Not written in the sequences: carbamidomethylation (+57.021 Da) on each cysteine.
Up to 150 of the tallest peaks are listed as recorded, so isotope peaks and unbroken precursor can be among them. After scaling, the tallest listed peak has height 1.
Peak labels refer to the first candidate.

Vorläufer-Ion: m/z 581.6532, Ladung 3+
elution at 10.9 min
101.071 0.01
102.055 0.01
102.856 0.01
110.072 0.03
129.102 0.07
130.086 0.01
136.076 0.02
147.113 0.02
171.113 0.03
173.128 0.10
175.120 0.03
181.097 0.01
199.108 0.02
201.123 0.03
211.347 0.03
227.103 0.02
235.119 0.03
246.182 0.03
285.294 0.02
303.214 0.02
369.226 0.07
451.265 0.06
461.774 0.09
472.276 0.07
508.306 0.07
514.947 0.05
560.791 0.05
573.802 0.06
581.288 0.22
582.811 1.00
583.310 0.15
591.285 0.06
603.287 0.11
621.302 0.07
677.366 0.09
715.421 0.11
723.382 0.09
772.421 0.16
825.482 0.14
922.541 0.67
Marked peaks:
147.11  y1
246.18  y2
472.28  y4
825.48  y7
922.54  y8
461.77  y8^2
723.38  y13^2
514.95  y14^3
201.12  b2
129.10  y1-H2O
130.09  y1-NH3
173.13  a2
171.11  int(PT-CO)
181.10  int(PT-H2O)
199.11  int(PT)
227.10  int(PE)
235.12  int(PH)
451.27  int(PPQK)
621.30  int(PTTSPH)
677.37  int(PPQKPE)
101.07  immonium Q
102.06  immonium E
110.07  immonium H
Interpretation: TVPTTSPHPPQKPEVK (fairly confident, 90%)
Monoisotopic mass: 1741.9363 Da; Precursor mass error: +0.9 ppm; Intensity explained: 45%; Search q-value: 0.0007; Order not shown by the fragments: T1-V2, T4-H8, P10-K12, P13-E14

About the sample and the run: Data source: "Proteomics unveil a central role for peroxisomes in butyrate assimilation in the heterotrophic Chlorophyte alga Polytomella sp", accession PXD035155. Origin (species): Polytomella sp. SAG 198.80. Sample details: strain: SAG 198.80; material: cells; medium: HAP medium with acetate (1 gC/L); time: exponential growth phase. The enzyme used for digestion was trypsin. Instrument of acquisition: Q Exactive HF.